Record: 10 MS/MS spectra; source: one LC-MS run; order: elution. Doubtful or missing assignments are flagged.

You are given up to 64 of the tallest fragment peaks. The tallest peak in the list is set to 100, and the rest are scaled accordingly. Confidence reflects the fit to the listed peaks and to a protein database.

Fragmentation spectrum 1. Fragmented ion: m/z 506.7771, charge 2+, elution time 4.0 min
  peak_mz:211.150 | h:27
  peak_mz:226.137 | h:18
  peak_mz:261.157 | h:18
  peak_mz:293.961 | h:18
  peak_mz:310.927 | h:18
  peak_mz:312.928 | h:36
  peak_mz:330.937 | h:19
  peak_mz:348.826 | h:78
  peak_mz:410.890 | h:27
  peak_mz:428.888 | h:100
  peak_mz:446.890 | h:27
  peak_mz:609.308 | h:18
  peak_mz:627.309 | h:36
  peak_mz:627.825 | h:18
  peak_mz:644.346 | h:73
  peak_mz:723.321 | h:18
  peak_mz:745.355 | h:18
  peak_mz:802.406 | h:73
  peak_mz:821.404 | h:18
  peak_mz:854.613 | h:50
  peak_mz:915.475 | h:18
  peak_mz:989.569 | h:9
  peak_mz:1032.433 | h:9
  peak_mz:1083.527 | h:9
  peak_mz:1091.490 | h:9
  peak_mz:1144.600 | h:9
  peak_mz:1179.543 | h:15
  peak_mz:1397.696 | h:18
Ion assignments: [(261.16, "y2 +NK"), (644.35, "y6"), (802.41, "y8 +GT"), (915.48, "y9 +L"), (627.31, "y6-NH3")]
Top candidate: PLGTPASQNK 0.75
Observed mass: 1011.540 Da

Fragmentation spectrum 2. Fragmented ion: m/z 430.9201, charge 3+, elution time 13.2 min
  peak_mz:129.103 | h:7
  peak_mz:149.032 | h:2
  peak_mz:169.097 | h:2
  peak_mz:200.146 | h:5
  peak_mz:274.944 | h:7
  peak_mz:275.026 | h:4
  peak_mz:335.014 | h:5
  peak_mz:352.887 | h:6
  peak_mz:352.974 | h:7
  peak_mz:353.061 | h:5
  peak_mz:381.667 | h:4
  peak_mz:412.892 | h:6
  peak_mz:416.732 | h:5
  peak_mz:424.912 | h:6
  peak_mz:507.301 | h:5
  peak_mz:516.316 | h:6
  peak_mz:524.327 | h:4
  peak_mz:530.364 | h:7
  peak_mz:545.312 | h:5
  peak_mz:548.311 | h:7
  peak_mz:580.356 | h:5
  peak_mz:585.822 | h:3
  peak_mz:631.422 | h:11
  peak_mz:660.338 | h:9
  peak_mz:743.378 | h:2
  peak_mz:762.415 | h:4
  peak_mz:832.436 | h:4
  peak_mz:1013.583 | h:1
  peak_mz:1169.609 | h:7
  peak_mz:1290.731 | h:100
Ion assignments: [(530.36, "y5"), (631.42, "y6 +T"), (516.32, "y10++"), (580.36, "y11++ +K"), (660.34, "b6"), (832.44, "b8 +TA"), (129.10, "y1-H2O"), (1013.58, "y10-H2O"), (507.30, "y10-H2O++"), (743.38, "b7-H2O"), (424.91, "p-H2O+++")]
Top candidate: MKTDLATALAKK 0.90
Mods: none | Molecular formula: C56H103N15O17S | Calculated mass: 1289.7377 Da | Observed mass: 1289.738 Da

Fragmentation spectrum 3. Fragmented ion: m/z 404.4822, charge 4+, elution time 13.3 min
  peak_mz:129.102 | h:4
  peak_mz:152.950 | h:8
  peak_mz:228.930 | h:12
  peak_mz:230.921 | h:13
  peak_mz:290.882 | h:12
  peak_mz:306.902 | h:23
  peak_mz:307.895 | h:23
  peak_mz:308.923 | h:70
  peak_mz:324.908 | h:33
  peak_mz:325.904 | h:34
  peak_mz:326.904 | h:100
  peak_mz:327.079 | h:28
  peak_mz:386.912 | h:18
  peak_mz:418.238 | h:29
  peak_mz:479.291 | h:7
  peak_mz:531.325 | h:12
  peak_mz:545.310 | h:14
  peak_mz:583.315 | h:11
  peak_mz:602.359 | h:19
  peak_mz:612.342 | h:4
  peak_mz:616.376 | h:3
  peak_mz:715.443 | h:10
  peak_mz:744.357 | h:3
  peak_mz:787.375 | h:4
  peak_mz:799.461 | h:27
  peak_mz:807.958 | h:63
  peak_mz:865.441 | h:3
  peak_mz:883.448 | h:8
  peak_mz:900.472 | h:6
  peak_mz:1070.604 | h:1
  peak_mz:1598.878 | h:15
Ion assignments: [(616.38, "y5"), (715.44, "y6 +V"), (787.38, "b7"), (900.47, "b8 +L"), (883.45, "b8-NH3"), (807.96, "p++")]
Top candidate: KEVSIDDLVTNIIR 0.60
Observed mass: 1613.900 Da

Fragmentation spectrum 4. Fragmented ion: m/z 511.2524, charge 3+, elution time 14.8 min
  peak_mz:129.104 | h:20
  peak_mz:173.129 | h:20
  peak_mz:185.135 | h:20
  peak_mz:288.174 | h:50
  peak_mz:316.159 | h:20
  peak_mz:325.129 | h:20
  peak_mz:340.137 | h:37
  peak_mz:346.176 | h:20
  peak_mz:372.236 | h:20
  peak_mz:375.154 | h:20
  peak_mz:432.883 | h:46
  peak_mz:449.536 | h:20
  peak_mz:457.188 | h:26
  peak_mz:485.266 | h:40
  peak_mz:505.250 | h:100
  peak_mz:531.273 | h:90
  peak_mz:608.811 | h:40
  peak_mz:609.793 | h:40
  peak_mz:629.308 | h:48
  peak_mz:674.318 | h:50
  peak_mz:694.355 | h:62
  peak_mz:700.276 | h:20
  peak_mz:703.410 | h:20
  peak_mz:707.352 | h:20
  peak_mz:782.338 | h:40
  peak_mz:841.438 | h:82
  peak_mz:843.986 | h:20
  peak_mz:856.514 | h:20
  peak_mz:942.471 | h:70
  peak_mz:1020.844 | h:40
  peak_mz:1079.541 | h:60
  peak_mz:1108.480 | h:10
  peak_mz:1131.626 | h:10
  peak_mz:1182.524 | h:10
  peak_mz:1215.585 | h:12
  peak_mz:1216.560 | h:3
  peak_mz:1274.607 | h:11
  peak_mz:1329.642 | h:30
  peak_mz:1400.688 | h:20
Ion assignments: none made
Top candidate: no confident match
Observed mass: 1530.735 Da

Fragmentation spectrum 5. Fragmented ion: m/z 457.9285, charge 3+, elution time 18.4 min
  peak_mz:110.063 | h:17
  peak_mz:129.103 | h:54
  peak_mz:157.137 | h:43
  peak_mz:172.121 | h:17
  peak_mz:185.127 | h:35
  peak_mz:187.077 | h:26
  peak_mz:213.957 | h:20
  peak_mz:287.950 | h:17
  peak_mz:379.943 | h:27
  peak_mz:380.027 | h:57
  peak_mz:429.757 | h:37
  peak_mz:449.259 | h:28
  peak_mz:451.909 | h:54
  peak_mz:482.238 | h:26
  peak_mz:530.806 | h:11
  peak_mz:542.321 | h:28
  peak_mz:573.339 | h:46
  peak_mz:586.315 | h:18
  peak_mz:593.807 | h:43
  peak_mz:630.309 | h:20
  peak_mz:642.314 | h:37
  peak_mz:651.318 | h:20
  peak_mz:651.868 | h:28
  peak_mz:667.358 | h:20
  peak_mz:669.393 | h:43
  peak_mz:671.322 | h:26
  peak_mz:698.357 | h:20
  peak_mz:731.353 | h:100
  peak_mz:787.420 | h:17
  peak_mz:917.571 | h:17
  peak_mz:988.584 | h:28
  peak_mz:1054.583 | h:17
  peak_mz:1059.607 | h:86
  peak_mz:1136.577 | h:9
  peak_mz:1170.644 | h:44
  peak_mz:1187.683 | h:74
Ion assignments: none made
Top candidate: no confident match
Observed mass: 1370.764 Da

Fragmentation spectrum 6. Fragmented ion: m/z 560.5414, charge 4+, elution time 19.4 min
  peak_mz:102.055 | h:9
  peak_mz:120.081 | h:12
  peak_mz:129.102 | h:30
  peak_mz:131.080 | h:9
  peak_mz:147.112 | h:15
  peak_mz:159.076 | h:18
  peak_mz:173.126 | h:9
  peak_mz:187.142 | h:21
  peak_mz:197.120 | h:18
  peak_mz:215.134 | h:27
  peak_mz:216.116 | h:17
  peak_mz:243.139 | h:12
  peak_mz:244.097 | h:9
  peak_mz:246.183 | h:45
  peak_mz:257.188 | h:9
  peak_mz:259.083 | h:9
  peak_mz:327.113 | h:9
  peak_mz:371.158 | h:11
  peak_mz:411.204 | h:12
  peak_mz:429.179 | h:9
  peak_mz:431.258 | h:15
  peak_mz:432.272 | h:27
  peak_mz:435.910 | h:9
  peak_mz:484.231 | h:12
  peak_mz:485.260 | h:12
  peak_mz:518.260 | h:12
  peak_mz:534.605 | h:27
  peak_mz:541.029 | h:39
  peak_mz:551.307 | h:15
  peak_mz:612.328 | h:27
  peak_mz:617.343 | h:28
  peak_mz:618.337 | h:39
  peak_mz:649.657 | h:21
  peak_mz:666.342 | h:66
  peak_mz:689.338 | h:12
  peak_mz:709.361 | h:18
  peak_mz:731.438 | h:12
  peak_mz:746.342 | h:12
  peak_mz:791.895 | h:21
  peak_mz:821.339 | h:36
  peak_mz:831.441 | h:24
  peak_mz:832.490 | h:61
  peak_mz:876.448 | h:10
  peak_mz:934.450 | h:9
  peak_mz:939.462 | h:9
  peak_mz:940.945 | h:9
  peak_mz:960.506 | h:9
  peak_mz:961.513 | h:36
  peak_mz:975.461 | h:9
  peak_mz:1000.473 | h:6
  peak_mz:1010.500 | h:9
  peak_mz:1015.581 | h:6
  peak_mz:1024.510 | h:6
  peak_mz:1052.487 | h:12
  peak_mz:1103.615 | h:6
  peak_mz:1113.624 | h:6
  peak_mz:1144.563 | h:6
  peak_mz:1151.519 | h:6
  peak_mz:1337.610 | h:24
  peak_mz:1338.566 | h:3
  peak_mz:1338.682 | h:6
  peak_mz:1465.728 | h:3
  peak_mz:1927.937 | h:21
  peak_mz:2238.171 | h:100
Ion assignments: none made
Top candidate: no peptide assigned
Observed mass: 2238.136 Da

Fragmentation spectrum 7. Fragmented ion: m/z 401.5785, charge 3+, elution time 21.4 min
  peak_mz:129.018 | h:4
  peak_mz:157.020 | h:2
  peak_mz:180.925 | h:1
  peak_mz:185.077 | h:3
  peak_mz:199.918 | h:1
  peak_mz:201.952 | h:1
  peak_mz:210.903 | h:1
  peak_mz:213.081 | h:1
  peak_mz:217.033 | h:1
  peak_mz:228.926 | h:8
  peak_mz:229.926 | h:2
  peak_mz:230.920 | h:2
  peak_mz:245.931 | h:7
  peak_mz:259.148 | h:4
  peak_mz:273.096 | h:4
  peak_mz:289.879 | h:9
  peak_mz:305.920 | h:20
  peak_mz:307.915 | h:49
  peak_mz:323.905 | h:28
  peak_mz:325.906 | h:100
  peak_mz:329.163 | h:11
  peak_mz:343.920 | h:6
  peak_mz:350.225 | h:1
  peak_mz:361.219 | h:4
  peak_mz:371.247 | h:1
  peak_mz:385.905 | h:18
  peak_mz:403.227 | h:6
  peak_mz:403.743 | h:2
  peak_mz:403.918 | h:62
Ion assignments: none made
Top candidate: none found
Observed mass: 1201.714 Da

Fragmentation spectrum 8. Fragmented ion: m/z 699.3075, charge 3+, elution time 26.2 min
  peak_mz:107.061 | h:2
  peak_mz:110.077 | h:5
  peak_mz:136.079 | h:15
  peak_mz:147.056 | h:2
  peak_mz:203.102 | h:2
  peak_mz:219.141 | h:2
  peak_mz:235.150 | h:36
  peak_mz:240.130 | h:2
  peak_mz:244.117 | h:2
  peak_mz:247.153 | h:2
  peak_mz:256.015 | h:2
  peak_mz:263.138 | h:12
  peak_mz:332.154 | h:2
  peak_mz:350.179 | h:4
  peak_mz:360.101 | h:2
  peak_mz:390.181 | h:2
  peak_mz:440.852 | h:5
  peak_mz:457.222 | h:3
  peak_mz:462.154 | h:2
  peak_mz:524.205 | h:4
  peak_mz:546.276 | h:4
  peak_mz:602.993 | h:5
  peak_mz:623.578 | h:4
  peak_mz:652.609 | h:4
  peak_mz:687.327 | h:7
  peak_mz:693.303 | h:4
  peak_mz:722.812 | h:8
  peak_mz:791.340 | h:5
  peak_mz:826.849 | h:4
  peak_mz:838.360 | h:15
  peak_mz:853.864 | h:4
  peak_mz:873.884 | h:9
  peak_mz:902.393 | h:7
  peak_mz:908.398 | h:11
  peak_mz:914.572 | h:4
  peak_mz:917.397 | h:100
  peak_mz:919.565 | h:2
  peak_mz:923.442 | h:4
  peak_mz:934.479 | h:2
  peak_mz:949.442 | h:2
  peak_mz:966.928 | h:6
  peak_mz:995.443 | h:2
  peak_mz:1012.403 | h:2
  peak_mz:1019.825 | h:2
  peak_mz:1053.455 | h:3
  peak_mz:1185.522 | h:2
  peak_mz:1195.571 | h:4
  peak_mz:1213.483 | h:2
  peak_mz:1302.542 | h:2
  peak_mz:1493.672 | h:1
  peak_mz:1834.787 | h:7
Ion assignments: none made
Top candidate: none found
Observed mass: 2094.901 Da

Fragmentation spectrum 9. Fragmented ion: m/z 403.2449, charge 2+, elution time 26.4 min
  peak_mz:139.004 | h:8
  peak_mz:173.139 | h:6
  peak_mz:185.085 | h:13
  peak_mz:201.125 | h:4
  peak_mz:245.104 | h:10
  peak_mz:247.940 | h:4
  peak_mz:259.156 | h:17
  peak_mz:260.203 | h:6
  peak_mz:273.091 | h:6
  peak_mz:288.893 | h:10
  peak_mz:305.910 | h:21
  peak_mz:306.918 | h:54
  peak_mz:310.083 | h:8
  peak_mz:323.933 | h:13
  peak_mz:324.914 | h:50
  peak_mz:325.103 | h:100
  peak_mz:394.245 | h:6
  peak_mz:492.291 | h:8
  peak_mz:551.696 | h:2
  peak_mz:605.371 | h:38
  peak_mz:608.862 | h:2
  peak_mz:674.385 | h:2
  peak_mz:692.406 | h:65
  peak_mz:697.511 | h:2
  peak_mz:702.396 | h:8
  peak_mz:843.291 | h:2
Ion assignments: none made
Top candidate: no confident match
Observed mass: 804.475 Da

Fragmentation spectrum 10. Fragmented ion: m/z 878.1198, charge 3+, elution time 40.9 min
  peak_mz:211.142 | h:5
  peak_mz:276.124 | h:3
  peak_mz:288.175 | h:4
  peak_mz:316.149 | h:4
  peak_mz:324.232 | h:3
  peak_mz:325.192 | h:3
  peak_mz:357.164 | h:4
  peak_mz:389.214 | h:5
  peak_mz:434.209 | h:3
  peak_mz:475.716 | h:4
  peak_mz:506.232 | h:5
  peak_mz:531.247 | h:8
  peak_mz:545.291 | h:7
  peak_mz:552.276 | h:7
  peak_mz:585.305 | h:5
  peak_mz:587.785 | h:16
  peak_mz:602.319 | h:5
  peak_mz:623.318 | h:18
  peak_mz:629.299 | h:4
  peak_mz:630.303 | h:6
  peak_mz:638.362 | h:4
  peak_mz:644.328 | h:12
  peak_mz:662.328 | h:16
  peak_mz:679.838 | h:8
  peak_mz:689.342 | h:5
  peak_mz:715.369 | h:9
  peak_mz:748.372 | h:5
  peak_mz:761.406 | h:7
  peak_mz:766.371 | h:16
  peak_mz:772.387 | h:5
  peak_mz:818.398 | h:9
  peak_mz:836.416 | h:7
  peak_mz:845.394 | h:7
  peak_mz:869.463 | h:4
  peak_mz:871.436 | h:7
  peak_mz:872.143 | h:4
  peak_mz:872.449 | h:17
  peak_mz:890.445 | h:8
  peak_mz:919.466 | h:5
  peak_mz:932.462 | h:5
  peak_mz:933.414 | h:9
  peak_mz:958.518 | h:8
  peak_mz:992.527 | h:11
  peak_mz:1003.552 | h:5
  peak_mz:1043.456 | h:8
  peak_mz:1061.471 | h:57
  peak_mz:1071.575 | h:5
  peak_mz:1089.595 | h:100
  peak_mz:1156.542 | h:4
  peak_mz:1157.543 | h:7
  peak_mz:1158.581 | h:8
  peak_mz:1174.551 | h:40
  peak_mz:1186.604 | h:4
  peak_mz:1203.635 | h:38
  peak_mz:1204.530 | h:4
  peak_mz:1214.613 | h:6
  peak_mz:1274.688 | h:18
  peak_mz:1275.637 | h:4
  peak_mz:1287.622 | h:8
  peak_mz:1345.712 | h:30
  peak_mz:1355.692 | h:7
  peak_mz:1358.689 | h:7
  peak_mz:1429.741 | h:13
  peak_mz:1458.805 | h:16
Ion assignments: none made
Top candidate: no reliable match
Observed mass: 2631.338 Da

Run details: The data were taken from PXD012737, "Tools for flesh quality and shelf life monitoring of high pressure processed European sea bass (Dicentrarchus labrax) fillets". The specimen is from Dicentrarchus labrax. The study tests how high pressure processing (600 MPa, 25 °C, 5 min) affects the quality and shelf life of European sea bass fillets stored at 2 °C, compared with unprocessed control fillets. Label-free SWATH-MS proteomics was run on pooled myofibrillar and sarcoplasmic protein extracts from control and processed fillets after short-term and long-term storage. Sample details: run type: pooled QC. Digested with trypsin. The instrument was TripleTOF 5600.